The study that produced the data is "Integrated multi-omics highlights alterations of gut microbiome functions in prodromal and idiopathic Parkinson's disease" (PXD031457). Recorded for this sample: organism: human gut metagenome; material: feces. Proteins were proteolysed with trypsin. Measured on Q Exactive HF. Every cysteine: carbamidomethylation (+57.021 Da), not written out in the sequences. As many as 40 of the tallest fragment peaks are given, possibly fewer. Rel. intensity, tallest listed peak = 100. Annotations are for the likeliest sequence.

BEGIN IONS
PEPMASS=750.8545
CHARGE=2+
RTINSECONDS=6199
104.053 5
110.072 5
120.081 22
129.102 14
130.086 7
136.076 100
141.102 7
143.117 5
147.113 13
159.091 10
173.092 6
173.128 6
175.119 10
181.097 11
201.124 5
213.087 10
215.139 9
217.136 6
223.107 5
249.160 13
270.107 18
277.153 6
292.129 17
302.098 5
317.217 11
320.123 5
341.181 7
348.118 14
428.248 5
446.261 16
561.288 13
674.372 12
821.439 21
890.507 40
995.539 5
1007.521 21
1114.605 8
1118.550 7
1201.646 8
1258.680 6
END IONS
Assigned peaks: [(147.11, "y1+"), (317.22, "y3+"), (446.26, "y4+"), (561.29, "y5+"), (674.37, "y6+"), (821.44, "y7+"), (1007.52, "y8+"), (129.10, "y1-H2O+"), (130.09, "y1-NH3+"), (428.25, "y4-H2O+"), (1118.55, "y9-NH3+"), (348.12, "b3-H2O+"), (292.13, "internal-YQ"), (302.10, "internal-DEG"), (120.08, "imm. F"), (136.08, "imm. Y"), (159.09, "imm. W")]
Hits: {"DSYQWFLDEGLK": 0.99}
PTMs: none; Chemical formula: C70H97N15O22; Monoisotopic mass: 1499.6933 Da; Mass error: +0.8 ppm; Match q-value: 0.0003